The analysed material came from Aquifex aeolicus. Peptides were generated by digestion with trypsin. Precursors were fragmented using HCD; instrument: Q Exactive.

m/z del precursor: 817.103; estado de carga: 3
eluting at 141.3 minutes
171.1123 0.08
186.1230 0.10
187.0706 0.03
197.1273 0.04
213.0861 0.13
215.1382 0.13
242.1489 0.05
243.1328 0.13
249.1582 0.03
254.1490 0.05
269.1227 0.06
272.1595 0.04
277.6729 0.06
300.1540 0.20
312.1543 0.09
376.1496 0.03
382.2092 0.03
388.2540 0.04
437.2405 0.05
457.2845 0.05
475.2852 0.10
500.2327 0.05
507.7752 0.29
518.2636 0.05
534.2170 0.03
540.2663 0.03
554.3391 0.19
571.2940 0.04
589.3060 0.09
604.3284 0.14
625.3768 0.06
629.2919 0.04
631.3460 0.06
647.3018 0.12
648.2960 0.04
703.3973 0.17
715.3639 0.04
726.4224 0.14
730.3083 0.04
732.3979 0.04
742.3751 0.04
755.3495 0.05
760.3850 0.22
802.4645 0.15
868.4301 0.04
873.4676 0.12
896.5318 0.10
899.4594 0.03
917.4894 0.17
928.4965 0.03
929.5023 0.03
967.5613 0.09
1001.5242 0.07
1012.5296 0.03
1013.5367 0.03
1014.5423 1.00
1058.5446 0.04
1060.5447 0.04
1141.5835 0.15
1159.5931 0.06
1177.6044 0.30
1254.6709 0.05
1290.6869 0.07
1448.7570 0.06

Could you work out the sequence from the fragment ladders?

Precursor m/z = 817.103, charge = 3+, neutral mass = 2448.287 Da.

y series (read from the C-terminus; start 19.018, water plus a proton):
y? 388.2540: +369.2362 = an open gap
y? 475.2852: +87.0312 = S
y? 604.3284: +129.0432 = E
y? 703.3973: +99.0689 = V
y? 802.4645: +99.0672 = V
y? 917.4894: +115.0249 = D
y? 1014.5423: +97.0529 = P
y? 1177.6044: +163.0621 = Y
y? 1290.6869: +113.0825 = L/I
y? 1448.7570: +158.0701 = a gap that fits A + S, or G + T (order open)
Going from the last y ion to the whole peptide (MH+): 1000.54 = an open gap

b-ion ladder, read starting at the N-terminus, from a single proton (1.007):
b2 243.1328: +242.1255 = a gap that fits E + L/I, or K + N (order open)
b3 300.1540: +57.0212 = G
b5 500.2327: +200.0787 = a gap that fits A + E (order open)
b6 647.3018: +147.0691 = F
b7 760.3850: +113.0832 = L/I
b8 873.4676: +113.0826 = L/I
b9 1001.5242: +128.0566 = Q
b10 1058.5446: +57.0204 = G
b11 1159.5931: +101.0485 = T

These singly charged ions give only part of the sequence: [gap 242.1255]G[gap 200.0787]FLLQGTLYPDVVES[gap 369.2362]. Each L may be isoleucine.

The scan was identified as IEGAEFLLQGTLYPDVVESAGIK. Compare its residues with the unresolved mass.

The gap of 242.1255 is IE, calculated 242.127.
The gap of 200.0787 is AE, calculated 200.080.
The gap of 369.2362 is AGIK, calculated 369.238.
The whole peptide comes to 2448.279 Da, against 2448.287 measured.

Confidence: 99%
What each peak is:
171.1123: internal GI
187.0706: internal EG
213.0861: internal PD
215.1382: a2
242.1489: internal LQ
243.1328: b2
272.1595: a3
300.1540: b3
312.1543: internal PDV
376.1496: internal YPD
388.2540: y4
475.2852: y5
500.2327: b5
507.7752: y10^2+
540.2663: internal PDVVE
589.3060: y11^2+
604.3284: y6
629.2919: b6-H2O
647.3018: b6
703.3973: y7
742.3751: b7-H2O
760.3850: b7
802.4645: y8
873.4676: b8
917.4894: y9
1001.5242: b9
1014.5423: y10
1058.5446: b10
1141.5835: b11-H2O
1159.5931: b11
1177.6044: y11
1254.6709: b12-H2O
1290.6869: y12
1448.7570: y14